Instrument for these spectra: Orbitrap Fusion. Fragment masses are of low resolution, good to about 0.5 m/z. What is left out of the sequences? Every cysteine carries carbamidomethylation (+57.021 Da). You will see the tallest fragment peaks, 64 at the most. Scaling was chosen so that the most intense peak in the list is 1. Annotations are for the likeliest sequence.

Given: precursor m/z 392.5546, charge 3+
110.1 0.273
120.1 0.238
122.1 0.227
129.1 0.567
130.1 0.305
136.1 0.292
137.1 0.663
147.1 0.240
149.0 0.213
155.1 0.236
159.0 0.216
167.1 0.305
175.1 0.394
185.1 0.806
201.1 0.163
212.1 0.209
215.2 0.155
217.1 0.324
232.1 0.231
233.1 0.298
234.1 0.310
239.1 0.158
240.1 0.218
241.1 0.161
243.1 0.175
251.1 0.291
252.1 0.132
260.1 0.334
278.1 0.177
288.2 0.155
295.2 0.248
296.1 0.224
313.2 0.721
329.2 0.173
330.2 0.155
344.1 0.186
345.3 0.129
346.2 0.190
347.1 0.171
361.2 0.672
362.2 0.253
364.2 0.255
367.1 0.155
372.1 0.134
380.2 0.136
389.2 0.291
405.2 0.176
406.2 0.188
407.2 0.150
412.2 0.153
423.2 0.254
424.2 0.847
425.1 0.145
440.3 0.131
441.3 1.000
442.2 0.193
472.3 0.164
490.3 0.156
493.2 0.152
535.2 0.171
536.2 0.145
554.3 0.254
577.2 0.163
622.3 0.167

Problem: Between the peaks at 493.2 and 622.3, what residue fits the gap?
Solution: It works out to 129.1, which fits glutamate (E) (residue mass 129.0).

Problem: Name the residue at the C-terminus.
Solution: R = arginine.

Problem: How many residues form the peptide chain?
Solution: Number of residues: 9.

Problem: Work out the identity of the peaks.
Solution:
* 185.1 = y1
* 313.2 = y2
* 441.3 = y3
* 554.3 = y4
* 251.1 = b2
* 364.2 = b3
* 493.2 = b4
* 622.3 = b5
* 167.1 = y1-H2O
* 295.2 = y2-H2O
* 233.1 = b2-H2O
* 234.1 = b2-NH3
* 346.2 = b3-H2O
* 423.2 = y3-H2O or b7-H2O^2
* 442.2 = y3+i

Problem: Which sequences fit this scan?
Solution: NK[Label:13C(6)15N(2)]IEELQQR[Label:13C(6)15N(4)] [99%]

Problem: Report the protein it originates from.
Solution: GRIP1-associated protein 1 (GRIPAP1, Q4V328), residues 258 to 266.

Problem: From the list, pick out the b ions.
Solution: b2, b3, b4 and b5.